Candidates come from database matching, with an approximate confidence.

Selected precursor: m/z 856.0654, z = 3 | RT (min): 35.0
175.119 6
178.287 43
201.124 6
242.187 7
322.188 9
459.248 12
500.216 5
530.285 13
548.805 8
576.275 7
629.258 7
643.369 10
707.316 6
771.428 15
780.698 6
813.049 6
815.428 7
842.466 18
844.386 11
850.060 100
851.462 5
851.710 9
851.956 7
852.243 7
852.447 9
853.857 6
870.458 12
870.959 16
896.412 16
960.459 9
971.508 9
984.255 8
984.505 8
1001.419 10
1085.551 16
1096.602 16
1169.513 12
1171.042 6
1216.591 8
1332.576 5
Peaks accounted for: 175.119 y1 +R; 322.188 y2 +F; 459.248 y3 +H; 530.285 y4 +A; 643.369 y5 +L; 771.428 y6 +Q; 842.466 y7 +A; 971.508 y8 +E; 1085.551 y9 +N; 1216.591 y10 +M; 896.412 y15²⁺; 960.459 y16²⁺ +K; 780.698 y19³⁺ +YQE; 813.049 y20³⁺ +P; 500.216 b4-H2O; 629.258 b5-H2O; 1169.513 b10-H2O; 1332.576 b11-H2O; 853.857 b14-H2O²⁺; 850.060 precursor-H2O³⁺
Matches:
- EPYQEKPGEEYMNEAQLAHFR (confident, 99%)
PTMs: none; Theoretical neutral mass: 2565.1594 Da; Mass error: +5.8 ppm; Explained intensity: 58%; Bond coverage: 14 of 20; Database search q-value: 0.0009; Neutral mass: 2565.174 Da

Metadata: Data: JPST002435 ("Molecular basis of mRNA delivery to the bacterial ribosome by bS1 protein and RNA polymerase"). The biological source of the sample is Escherichia coli. Conditions of this sample: fraction: peptide SEC fraction 6. The protease used was trypsin. Note that the data were acquired on Orbitrap Fusion Lumos with HCD fragmentation.